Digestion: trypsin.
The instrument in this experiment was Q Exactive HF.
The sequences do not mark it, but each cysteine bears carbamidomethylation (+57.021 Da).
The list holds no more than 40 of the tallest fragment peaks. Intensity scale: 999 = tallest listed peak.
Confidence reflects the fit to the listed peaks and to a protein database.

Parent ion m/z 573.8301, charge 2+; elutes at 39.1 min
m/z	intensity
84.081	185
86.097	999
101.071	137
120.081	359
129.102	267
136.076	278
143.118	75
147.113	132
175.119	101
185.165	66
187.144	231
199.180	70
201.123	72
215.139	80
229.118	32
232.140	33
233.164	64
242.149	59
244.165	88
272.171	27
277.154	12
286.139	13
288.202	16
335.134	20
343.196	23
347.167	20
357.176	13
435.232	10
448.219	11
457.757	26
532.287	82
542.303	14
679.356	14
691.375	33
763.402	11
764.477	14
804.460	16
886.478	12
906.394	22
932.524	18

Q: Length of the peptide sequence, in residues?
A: Residue count: 10.

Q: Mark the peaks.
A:
K-NH3 immonium 84.081
L/I immonium 86.097
Q immonium 101.071
y1-H2O 129.102
Y immonium 136.076
y1 147.113
a2 187.144
b2 215.139
internal IQ 242.149
y2 244.165
internal GYN 335.134
b3 343.196
internal LGYN 448.219
y6 691.375
y7 804.460
y8 932.524

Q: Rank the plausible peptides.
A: TIQLGYNLPK
P(correct): 0.85
Alternatives: TIQLGYNIPK [0.10]
I/L variants: identical fragment masses.
Apparently also in the isolation window: LARPVLGGSSTFPYPR, charge 3, m/z 573.32; its peaks: y1 175.119, y2 272.171, y3 435.232, y4 532.287, y5 679.356, b8 764.477